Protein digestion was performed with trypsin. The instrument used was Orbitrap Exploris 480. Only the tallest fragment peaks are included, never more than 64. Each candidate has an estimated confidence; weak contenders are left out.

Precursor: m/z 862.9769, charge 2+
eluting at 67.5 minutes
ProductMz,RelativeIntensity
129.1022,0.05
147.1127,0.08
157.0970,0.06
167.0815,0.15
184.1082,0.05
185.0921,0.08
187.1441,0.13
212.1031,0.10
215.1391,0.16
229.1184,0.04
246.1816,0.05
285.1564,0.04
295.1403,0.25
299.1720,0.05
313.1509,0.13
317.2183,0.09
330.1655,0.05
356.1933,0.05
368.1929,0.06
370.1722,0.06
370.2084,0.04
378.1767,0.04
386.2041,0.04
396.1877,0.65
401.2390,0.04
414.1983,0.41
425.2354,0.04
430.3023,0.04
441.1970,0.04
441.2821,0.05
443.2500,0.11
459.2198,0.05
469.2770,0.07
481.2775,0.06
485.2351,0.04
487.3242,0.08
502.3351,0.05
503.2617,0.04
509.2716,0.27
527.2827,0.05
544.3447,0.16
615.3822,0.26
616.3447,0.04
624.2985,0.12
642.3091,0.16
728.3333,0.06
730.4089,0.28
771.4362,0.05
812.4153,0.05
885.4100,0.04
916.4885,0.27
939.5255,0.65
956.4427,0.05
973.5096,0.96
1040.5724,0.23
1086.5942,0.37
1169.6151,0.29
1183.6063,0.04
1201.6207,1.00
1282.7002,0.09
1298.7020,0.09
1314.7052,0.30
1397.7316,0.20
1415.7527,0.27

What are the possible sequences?
TLIDIETPAGPDIITR
Match probability: 0.99

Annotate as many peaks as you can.
- 187.1441: a_2
- 215.1391: b_2
- 425.2354: b_4-H2O
- 443.2500: b_4
- 502.3351: y_4
- 771.4362: y_7
- 939.5255: y_9
- 1040.5724: y_10
- 1169.6151: y_11
- 1282.7002: y_12
- 1397.7316: y_13